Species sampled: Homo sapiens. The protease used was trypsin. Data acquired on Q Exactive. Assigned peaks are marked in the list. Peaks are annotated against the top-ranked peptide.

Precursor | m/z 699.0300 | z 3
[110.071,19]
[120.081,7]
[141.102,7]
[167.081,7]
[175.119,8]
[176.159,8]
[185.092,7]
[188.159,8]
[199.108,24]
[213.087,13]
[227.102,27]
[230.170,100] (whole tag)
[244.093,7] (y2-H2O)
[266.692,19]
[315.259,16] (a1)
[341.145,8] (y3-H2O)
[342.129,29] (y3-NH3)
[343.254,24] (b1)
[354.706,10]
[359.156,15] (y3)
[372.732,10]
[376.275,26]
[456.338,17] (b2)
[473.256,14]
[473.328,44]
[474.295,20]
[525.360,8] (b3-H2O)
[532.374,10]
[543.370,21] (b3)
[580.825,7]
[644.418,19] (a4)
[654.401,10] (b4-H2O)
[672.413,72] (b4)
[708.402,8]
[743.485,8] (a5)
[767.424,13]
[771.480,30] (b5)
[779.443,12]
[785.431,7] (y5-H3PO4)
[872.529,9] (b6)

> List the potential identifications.
- [TMT6plex]-ILSEVTPDQS[Phospho]K[TMT6plex]PEN - 95%

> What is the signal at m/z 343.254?
It is b1 at m/z 343.254: the first residue (I), charge 1+.

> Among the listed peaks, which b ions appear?
b1, b2, b3, b4, b5 and b6.

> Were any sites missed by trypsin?
None were missed.